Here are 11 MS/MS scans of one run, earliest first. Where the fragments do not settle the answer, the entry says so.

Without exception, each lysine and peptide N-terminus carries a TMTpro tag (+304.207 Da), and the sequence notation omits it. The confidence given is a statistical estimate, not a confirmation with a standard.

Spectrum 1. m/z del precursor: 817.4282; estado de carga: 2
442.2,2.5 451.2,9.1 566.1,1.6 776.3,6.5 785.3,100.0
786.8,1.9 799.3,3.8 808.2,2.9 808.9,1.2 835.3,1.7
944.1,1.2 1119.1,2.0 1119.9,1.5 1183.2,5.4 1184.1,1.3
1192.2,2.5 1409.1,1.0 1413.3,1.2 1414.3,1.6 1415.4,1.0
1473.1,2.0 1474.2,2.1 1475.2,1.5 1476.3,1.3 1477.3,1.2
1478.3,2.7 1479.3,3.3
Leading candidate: HTM[Oxidation]NTYDK
Certainty: high, 90%
Cleavages seen: 3 of 7 | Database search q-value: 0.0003 | Precursor neutral mass: 1632.842 Da | Order not fixed by the main ion series: T2-Y6
Fragment annotation:
451.2,y1
776.3,a4
1183.2,b7
808.2,precursor-H2O 2+
1192.2,y7
442.2,b1
566.1,y2
1184.1,b7 13C

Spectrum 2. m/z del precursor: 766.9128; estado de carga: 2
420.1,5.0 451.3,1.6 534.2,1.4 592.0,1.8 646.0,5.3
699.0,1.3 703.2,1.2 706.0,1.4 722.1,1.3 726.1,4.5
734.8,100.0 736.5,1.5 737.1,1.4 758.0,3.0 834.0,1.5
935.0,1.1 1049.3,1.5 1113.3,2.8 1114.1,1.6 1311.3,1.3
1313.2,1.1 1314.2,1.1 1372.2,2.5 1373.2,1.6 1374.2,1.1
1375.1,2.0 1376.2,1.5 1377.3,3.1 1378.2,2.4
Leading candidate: DTANQTM[Oxidation]K
Certainty: high, 90%
Cleavages seen: 1 of 7 | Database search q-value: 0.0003 | Precursor neutral mass: 1531.811 Da | Order not fixed by the main ion series: T2-K8
Fragment annotation:
420.1,b1
1113.3,y7
1114.1,y7 13C

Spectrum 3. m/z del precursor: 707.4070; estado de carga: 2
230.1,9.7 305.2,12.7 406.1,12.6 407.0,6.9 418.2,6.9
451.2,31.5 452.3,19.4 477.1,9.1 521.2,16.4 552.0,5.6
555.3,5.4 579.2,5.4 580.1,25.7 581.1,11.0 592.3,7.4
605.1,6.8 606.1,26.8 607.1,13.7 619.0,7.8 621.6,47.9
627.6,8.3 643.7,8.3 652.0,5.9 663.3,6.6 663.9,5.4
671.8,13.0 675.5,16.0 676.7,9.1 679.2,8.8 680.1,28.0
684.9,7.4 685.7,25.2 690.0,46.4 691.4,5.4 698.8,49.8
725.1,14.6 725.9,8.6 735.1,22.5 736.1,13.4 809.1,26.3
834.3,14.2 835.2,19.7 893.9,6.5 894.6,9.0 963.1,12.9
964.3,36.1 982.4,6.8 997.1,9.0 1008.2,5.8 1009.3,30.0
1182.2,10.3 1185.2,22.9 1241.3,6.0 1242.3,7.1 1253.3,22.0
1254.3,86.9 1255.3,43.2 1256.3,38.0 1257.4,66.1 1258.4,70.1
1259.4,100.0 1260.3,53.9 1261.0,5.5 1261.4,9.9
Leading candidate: TAEEVEK
Certainty: high, 90%
Cleavages seen: 6 of 6 | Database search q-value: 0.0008 | Precursor neutral mass: 1412.799 Da | Order not fixed by the main ion series: none
Fragment annotation:
451.2,y1
606.1,b3
580.1,y2
735.1,b4
834.3,b5
607.1,b3 13C
736.1,b4 13C
963.1,b6
406.1,b1
581.1,y2 13C
477.1,b2
679.2,y3
1008.2,y6

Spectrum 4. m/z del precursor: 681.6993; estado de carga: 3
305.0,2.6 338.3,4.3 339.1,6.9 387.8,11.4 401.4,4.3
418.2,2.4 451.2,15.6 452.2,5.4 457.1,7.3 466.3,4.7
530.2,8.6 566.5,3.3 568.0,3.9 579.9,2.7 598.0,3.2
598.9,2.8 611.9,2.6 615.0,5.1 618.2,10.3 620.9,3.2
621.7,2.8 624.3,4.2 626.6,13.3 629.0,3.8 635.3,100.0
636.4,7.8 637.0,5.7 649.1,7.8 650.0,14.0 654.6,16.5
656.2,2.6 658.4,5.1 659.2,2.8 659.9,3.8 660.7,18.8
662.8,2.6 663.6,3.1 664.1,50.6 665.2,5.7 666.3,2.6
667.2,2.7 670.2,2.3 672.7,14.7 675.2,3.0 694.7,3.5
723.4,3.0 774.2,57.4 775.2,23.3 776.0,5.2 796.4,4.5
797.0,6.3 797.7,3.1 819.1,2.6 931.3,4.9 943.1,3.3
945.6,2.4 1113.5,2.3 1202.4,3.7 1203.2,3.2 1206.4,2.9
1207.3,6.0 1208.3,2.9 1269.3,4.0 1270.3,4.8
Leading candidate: QNQVPLQEM[Oxidation]GM[Oxidation]K
Certainty: very high, 99%
Cleavages seen: 3 of 11 | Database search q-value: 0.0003 | Precursor neutral mass: 2042.076 Da | Order not fixed by the main ion series: Q1-V4, P5-G10
Fragment annotation:
635.3,y8 2+
774.2,b4
775.2,b4 13C
451.2,y1
626.6,y8-H2O 2+
387.8,b4 2+
530.2,y6 2+ or b2-NH3
452.2,y1 13C
723.4,b10 2+

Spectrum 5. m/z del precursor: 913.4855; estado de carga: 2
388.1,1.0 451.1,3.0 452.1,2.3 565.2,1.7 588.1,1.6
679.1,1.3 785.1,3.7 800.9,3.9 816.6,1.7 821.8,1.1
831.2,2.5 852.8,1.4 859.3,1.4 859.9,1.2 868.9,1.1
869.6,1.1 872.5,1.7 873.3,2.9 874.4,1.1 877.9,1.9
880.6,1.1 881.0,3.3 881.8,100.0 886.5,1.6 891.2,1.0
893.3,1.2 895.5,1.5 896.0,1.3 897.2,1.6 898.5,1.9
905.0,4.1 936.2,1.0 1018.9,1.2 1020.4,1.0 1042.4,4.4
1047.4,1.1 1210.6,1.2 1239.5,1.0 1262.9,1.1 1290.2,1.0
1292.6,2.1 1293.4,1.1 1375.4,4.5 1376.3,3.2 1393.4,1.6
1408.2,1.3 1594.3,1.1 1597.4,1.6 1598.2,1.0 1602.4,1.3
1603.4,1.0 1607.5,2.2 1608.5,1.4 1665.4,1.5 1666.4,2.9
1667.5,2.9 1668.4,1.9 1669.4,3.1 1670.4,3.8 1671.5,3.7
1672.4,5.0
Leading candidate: M[Oxidation]FQYEELNK
Certainty: high, 90%
Cleavages seen: 1 of 8 | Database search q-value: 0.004 | Precursor neutral mass: 1824.956 Da | Order not fixed by the main ion series: M1-N8
Fragment annotation:
1375.4,b8
1376.3,b8 13C
451.1,y1
873.3,b4-NH3
874.4,b4-NH3 13C

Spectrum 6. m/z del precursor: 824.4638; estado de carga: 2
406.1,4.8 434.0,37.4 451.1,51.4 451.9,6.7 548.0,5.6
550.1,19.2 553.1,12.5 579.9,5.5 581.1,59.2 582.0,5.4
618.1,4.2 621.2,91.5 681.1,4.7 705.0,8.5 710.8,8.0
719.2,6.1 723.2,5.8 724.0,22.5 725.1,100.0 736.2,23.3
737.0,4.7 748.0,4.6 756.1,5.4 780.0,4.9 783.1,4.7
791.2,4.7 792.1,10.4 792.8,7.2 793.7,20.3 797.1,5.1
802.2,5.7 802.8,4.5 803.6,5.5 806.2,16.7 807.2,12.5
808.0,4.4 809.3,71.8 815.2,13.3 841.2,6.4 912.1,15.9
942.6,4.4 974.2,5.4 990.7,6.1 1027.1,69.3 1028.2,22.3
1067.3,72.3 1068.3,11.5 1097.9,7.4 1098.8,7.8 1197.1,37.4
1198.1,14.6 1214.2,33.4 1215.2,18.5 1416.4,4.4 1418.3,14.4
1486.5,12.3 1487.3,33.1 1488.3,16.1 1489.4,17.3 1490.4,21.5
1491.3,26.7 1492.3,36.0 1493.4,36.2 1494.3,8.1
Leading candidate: EFPYADAVK
Certainty: very high, 99%
Cleavages seen: 7 of 8 | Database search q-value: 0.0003 | Precursor neutral mass: 1646.913 Da | Order not fixed by the main ion series: P3-Y4
Fragment annotation:
621.2,y3
1067.3,y7
1027.1,b6
581.1,b2
451.1,y1
434.0,b1
736.2,y4
1028.2,b6 13C
550.1,y2
912.1,b5
815.2,precursor-H2O 2+
807.2,y5
553.1,a2
1068.3,y7 13C
451.9,y1 13C
841.2,b4
719.2,y4-NH3
582.0,b2 13C
406.1,a1
737.0,y4 13C

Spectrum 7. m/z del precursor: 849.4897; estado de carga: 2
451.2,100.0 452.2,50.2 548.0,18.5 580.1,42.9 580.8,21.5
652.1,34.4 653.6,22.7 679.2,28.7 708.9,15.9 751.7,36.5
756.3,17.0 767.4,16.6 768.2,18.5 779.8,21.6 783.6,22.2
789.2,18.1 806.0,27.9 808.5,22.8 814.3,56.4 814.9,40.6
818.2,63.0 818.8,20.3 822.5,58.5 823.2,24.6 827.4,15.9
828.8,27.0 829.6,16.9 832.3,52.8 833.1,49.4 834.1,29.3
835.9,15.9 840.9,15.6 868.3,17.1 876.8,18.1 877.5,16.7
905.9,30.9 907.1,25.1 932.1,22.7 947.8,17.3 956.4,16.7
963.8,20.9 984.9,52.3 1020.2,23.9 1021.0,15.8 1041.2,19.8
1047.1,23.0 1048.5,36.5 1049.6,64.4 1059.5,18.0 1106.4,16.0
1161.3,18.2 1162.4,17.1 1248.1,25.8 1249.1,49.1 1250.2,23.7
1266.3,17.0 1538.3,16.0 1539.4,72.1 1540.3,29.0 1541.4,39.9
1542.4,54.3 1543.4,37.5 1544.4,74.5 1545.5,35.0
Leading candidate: TEGGAIWLDK
Certainty: low, 55%
Precursor neutral mass: 1696.965 Da
Fragment annotation:
451.2,y1
1049.6,y6
679.2,y3
1106.4,y7

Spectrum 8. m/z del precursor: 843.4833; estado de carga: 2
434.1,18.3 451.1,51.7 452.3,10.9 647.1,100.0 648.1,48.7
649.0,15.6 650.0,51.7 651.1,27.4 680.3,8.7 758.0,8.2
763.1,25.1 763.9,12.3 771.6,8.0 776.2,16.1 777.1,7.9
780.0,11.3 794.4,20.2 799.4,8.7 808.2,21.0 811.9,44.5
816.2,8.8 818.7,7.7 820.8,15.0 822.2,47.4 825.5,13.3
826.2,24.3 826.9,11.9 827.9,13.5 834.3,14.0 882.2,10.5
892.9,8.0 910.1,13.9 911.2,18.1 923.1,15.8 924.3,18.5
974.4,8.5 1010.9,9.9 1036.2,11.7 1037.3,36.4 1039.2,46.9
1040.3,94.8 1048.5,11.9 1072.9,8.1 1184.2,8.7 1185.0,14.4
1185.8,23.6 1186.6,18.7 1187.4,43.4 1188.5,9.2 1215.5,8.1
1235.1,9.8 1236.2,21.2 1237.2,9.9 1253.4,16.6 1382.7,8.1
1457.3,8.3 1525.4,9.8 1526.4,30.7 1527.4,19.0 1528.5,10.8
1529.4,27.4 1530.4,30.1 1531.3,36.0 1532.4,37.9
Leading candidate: ETDLFEPVK
Certainty: very high, 99%
Cleavages seen: 6 of 8 | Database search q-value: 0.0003 | Precursor neutral mass: 1684.952 Da | Order not fixed by the main ion series: T2-D3, P7-V8
Fragment annotation:
647.1,y3
451.1,y1
650.0,b3
648.1,y3 13C
1039.2,b6
651.1,b3 13C
763.1,b4
434.1,b1
776.2,y4
923.1,y5
834.3,precursor-H2O 2+
910.1,b5
763.9,b4 13C
1036.2,y6
452.3,y1 13C
777.1,y4 13C

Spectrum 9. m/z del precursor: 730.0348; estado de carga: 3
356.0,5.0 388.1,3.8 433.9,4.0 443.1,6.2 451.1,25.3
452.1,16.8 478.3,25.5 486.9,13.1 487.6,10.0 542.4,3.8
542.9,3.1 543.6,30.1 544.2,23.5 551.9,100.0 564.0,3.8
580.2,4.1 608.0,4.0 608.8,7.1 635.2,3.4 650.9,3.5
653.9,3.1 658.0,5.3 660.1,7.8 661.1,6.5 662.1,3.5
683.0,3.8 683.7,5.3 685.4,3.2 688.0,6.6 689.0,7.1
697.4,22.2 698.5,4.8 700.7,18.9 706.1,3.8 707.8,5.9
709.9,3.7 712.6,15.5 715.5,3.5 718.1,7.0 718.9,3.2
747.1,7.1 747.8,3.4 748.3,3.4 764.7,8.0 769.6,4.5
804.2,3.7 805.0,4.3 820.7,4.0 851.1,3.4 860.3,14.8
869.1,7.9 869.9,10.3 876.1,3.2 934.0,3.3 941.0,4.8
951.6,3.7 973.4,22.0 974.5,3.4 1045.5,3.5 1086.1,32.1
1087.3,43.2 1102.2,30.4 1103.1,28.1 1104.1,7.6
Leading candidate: FFTDSALPEESPQM[Oxidation]LR
Certainty: high, 90%
Cleavages seen: 5 of 15 | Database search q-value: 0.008 | Precursor neutral mass: 2187.083 Da | Order not fixed by the main ion series: F1-A6, P8-E9, P12-R16
Fragment annotation:
551.9,y9 2+
1086.1,b7
1102.2,y9
543.6,b7 2+
973.4,b6
712.6,b10-H2O 2+ or b10-NH3 2+
860.3,y15-NH3 2+ or y15-H2O 2+
486.9,b6 2+
660.1,y5
747.1,y6
974.5,b6 13C
876.1,y7

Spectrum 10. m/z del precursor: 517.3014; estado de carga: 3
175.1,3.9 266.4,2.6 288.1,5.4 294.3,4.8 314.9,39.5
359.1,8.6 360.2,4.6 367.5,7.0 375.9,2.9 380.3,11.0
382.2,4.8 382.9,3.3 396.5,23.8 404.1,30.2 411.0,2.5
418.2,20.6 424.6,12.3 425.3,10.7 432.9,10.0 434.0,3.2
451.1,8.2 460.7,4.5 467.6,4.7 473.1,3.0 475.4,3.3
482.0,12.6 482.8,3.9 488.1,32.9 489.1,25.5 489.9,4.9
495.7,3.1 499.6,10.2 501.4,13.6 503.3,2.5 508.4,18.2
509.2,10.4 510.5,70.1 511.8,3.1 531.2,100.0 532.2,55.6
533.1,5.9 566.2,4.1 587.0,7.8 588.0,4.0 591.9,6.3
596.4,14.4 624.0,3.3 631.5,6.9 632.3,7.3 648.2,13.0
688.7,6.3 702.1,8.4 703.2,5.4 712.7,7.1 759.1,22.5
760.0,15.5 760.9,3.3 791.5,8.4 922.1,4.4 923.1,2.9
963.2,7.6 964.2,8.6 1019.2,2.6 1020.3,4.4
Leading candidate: LIPYGDVEALR
Certainty: very high, 99%
Cleavages seen: 10 of 10 | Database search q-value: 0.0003 | Precursor neutral mass: 1548.882 Da | Order not fixed by the main ion series: none
Fragment annotation:
531.2,b2
510.5,y9 2+
314.9,b3 2+
488.1,y4
759.1,y7
418.2,b1
596.4,b8 2+
482.0,b6 2+
424.6,b5 2+
380.3,y7 2+
359.1,y3
702.1,y6
791.5,b4
288.1,y2
294.3,y5 2+
175.1,y1
1019.2,y9
503.3,a2

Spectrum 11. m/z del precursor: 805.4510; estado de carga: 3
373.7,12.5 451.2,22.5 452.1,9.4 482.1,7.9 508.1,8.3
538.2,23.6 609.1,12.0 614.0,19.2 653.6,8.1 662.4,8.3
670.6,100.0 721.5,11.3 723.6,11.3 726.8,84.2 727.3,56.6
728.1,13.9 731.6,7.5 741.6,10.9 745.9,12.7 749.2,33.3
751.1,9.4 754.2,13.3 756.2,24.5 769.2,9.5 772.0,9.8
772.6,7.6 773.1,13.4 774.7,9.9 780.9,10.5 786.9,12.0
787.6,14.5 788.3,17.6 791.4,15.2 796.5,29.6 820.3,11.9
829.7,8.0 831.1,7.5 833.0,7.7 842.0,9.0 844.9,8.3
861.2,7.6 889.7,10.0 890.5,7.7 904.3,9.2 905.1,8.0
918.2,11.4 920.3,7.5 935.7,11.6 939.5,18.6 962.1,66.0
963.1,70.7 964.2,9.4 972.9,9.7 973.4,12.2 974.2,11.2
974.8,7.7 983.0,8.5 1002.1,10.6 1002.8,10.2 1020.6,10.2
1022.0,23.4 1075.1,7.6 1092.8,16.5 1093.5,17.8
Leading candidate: QIAQVEPVGLLPNGLYDQR
Certainty: high, 90%
Cleavages seen: 6 of 18 | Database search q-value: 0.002 | Precursor neutral mass: 2413.331 Da | Order not fixed by the main ion series: Q1-E6, P7-G9, P12-N13, L15-R19
Fragment annotation:
670.6,b10 2+
726.8,b11 2+
962.1,y8
538.2,y9 2+
614.0,b9 2+
973.4,b6
721.5,y13 2+
751.1,y6
861.2,b14 2+

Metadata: Species: Bacillus phage SPO1. Sample details: material: phage-infected cell lysate; extract: soluble protein after heat treatment (PISA); multiplexed conditions: buffer control, 3′3′-cGAMP 200 µM, 3′3′-cGG 200 µM; heat gradient 48–58 °C. Proteins were cut into peptides with trypsin. Fragmentation: CID; instrument: Orbitrap Eclipse. The fragment scans are low resolution (about ±0.5 m/z).